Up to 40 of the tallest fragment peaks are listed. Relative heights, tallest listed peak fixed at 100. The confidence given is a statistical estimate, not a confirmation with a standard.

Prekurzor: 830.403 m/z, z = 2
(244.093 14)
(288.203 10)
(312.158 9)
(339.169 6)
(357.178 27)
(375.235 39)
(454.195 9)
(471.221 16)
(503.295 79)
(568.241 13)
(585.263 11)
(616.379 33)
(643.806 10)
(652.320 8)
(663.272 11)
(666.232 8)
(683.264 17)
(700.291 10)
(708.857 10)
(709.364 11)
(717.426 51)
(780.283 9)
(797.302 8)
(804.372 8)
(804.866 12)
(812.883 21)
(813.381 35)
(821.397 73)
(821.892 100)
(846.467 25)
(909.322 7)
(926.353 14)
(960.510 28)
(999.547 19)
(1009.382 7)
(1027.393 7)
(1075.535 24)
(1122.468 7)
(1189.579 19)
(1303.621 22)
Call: QDINNDNETIQSIR (secure)
PTMs: none
Molecular formula: C66H110N22O28
Monoisotopic mass: 1658.7860 Da
Explained intensity: 82%
Observed mass: 1658.791 Da
Stretches of unproven order: Q1-D2, I13-R14
Fragment matches: 244.09 [b2]; 288.20 [y2]; 339.17 [b3-H2O]; 357.18 [b3]; 375.24 [y3]; 454.20 [b4-NH3]; 471.22 [b4]; 503.30 [y4]; 568.24 [b5-NH3]; 585.26 [b5]; 616.38 [y5]; 643.81 [y11-NH3++]; 652.32 [y11++]; 683.26 [b6-NH3]; 700.29 [b6]; 708.86 [y12++]; 709.36 [y12++ M+1]; 717.43 [y6]; 797.30 [b7-NH3]; 821.40 [precursor-H2O++]; 821.89 [precursor-NH3++]; 846.47 [y7]; 926.35 [b8-NH3]; 960.51 [y8]; 1027.39 [b9-NH3]; 1075.54 [y9]; 1189.58 [y10]; 1303.62 [y11]

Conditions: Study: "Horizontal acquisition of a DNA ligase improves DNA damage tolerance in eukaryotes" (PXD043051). The sample material stems from Adineta vaga. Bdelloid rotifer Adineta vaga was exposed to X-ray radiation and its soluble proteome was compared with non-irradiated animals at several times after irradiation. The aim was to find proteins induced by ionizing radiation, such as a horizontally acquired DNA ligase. Sample details: material: whole animal soluble protein extract. Protease for the digest: trypsin. Recorded on timsTOF Pro.